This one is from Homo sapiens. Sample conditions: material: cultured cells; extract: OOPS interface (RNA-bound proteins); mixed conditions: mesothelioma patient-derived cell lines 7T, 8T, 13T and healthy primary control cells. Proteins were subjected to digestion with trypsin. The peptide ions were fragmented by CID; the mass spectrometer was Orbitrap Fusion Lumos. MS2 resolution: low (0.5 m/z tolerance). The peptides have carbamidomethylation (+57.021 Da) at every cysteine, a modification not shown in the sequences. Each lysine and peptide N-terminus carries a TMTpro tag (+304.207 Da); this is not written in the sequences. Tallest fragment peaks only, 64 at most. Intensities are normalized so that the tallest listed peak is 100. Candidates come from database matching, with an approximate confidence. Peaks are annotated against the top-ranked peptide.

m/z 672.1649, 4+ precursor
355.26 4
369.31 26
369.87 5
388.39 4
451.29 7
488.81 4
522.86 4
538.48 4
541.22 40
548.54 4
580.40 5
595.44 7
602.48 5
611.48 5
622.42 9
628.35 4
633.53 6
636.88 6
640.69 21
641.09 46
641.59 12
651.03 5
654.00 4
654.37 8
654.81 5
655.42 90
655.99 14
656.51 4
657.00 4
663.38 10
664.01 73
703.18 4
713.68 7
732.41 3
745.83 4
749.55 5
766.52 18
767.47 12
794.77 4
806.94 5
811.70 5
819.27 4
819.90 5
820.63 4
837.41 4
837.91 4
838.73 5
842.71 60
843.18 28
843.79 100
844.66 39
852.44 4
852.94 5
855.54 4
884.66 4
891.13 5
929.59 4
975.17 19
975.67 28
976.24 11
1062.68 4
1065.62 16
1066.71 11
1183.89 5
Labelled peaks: 369.31 b1^2; 451.29 y1; 541.22 b7^3; 580.40 y2; 641.09 b10^3; 766.52 y3; 855.54 y9^2; 891.13 y10^2; 975.17 y12^2; 1065.62 y6; 1066.71 y6 iso1
Best match: KPAAVLKPSDWEK, secure, 99%
Modifications: only the fixed ones
Formula: C100[13C]28H209N21[15N]8O31
Share of listed intensity explained: 22%
Backbone bonds with an ion: 7 of 12
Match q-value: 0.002
From protein: 5'-3' exoribonuclease 2 (XRN2, Q9H0D6)
Protein positions: 776-788
Organism: Homo sapiens
Measured neutral mass: 2684.630 Da